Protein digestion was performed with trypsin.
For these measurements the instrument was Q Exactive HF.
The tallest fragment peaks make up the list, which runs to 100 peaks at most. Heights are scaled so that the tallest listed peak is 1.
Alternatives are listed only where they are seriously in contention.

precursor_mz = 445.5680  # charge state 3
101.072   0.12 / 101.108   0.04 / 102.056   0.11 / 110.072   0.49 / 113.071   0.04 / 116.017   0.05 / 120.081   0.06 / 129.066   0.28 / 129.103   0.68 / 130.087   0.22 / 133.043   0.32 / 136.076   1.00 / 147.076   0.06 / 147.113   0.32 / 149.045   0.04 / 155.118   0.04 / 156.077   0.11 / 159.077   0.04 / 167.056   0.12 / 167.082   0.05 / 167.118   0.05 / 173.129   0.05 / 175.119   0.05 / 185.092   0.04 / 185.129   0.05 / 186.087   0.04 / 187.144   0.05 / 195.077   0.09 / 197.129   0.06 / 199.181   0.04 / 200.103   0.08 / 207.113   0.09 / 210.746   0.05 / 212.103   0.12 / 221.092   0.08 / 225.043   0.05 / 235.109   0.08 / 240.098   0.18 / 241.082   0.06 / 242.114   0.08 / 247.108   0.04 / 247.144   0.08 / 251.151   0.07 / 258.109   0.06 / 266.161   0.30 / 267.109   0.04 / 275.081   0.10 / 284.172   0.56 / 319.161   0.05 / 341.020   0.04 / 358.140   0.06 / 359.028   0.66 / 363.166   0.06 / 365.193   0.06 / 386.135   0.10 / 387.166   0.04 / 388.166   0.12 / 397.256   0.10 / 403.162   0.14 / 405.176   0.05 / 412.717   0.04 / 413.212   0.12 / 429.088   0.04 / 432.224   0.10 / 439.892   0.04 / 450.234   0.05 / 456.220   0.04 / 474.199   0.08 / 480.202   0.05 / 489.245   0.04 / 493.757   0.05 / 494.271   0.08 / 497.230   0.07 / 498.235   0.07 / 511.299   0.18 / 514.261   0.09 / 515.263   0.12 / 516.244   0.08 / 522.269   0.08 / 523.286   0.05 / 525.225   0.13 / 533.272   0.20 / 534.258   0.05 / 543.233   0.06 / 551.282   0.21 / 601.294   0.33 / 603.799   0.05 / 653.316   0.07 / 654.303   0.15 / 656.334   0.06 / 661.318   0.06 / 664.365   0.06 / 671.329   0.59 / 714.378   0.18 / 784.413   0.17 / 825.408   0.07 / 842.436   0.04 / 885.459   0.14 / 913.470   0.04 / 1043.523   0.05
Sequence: KYGTTLC(+57.02)NLHK
Match confidence: very high, 99%
Formula: C58H95N17O17S
Share of listed intensity explained: 53%
Bond coverage: 10 of 10
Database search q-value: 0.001
Order not fixed by the main ion series: none
Fragment annotation: 147.113 -> y1+, 284.172 -> y2+, 397.256 -> y3+, 511.299 -> y4+, 671.329 -> y5+, 784.413 -> y6+, 885.459 -> y7+, 493.757 -> y8++, 1043.523 -> y9+, 522.269 -> y9++, 603.799 -> y10++, 450.234 -> b4+, 551.282 -> b5+, 664.365 -> b6+, 129.103 -> y1-H2O+, 130.087 -> y1-NH3+, 266.161 -> y2-H2O+, 494.271 -> y4-NH3+, 654.303 -> y5-NH3+, 432.224 -> b4-H2O+, 533.272 -> b5-H2O+, 534.258 -> b5-NH3+, 101.108 -> a1+, 523.286 -> a5+, 439.892 -> precursor-NH3+++, 365.193 -> internal-NLH, 388.166 -> internal-LC(+57.02)N, 525.225 -> internal-C(+57.02)NLH, 110.072 -> immonium H, 133.043 -> immonium C(cam), 136.076 -> immonium Y